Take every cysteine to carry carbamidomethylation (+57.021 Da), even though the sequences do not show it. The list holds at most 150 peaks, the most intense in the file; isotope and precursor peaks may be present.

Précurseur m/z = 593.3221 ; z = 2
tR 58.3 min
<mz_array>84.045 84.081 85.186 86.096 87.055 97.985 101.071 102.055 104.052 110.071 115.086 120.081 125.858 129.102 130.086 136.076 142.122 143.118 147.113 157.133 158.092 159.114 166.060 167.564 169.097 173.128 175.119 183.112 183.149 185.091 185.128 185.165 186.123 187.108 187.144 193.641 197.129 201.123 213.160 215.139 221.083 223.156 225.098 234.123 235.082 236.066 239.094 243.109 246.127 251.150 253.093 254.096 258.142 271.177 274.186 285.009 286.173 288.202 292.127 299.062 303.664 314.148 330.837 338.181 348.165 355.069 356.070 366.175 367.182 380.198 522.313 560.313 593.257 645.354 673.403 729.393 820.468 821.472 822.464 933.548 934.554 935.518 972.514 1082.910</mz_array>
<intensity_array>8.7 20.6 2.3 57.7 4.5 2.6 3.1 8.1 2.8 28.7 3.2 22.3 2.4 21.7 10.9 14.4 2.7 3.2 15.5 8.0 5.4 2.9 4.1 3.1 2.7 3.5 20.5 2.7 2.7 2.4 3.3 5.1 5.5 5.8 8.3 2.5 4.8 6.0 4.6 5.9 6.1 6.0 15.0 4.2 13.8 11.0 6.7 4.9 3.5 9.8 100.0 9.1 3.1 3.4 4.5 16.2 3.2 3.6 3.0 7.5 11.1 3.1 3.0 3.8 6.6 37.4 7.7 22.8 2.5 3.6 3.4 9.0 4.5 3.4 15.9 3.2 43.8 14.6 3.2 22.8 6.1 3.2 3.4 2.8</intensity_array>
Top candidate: DHIFLNSALR, 0.99
PTMs: none
Chemical formula: C53H84N16O15
Theoretical neutral mass: 1184.6302 Da
Error: -0.5 ppm
Share of listed intensity explained: 56%
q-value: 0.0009
Measured neutral mass: 1184.630 Da
Peak labels: 86.096 is immonium L/I, 87.055 is immonium N, 110.071 is immonium H, 120.081 is immonium F, 157.133 is internal-AL-CO, 158.092 is y1-NH3+, 175.119 is y1+, 185.128 is internal-AL, 223.156 is internal-HI-CO, 225.098 is a2+, 235.082 is b2-H2O+, 251.150 is internal-HI, 253.093 is b2+, 254.096 is b2+ iso1, 271.177 is y2-NH3+, 288.202 is y2+, 338.181 is a3+, 348.165 is b3-H2O+, 366.175 is b3+, 367.182 is b3+ iso1, 560.313 is y5+, 673.403 is y6+, 820.468 is y7+, 821.472 is y7+ iso1, 933.548 is y8+, 934.554 is y8+ iso1

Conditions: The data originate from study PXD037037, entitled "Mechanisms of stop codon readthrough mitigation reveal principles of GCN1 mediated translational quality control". Organisms in this study: Caenorhabditis elegans and Homo sapiens. Peptides were produced with trypsin as the protease. Instrument and fragmentation method: Q Exactive HF, HCD.